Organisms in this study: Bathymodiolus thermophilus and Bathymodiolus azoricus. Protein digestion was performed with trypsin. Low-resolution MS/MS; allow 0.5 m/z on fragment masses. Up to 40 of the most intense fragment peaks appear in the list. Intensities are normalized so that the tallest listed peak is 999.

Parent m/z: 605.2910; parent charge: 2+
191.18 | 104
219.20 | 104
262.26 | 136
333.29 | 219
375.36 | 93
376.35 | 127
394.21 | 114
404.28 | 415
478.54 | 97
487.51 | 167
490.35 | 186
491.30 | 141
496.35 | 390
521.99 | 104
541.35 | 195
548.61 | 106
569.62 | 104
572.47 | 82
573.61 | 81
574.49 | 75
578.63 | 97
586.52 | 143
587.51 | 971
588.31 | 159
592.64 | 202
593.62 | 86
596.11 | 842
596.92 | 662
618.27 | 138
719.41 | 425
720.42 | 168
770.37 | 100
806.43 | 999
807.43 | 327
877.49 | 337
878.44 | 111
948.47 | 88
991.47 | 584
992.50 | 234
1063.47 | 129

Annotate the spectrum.
262.26 is y2 +DK; 375.36 is y3 +I; 490.35 is y4 +D; 618.27 is y5 +Q; 719.41 is y6 +T; 806.43 is y7 +S; 877.49 is y8 +A; 991.47 is y9 +N; 496.35 is y9++; 219.20 is b2 +AF; 333.29 is b3 +N; 404.28 is b4 +A; 491.30 is b5 +S; 720.42 is b7 +TQ; 948.47 is b9 +DI; 1063.47 is b10 +D; 191.18 is a2; 376.35 is a4; 596.11 is parent-H2O++; 807.43 is y7 iso1; 878.44 is y8 iso1; 992.50 is y9 iso1

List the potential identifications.
#1 AFNASTQDIDK - 99%

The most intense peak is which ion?
For m/z 806.43, the assignment is y7: the last 7 residues (STQDIDK), charge 1+.

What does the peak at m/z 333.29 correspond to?
The m/z 333.29 peak is b3, meaning the first 3 residues (AFN), charge 1+.